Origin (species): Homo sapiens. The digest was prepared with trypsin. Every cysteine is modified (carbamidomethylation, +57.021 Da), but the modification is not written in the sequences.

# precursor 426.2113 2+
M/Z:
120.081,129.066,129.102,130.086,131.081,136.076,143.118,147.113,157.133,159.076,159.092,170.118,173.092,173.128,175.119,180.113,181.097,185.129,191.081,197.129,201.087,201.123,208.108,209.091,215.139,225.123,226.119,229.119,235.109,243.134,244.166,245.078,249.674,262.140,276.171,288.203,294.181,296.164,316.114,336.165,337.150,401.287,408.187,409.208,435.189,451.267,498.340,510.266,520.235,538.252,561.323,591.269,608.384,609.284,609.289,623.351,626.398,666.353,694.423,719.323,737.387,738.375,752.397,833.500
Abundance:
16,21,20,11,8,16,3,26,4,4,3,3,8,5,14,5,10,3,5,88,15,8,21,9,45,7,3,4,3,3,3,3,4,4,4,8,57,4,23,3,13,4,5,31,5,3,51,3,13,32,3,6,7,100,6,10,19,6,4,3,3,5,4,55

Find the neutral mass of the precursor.
That works out to 850.408 Da: (m/z − 1.00728) × 2.

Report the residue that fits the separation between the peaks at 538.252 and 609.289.
A gap of 71.037 fits alanine (A), residue mass 71.037.

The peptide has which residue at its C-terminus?
K, that is, lysine.

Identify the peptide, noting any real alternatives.
EIAQ[+0.9840]DFK 99%

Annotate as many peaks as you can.
F immonium	120.081
y1-18	129.102
y1-17	130.086
y1	147.113
a2	215.139
b2-18	225.123
b2	243.134
y2-18	276.171
y2	294.181
b3-18	296.164
AQ[+0.9840]D internal	316.114
y3	409.208
y4-18	520.235
y4	538.252
y5	609.289

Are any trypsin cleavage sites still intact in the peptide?
No, none.

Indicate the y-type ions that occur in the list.
y1, y2, y3, y4 and y5.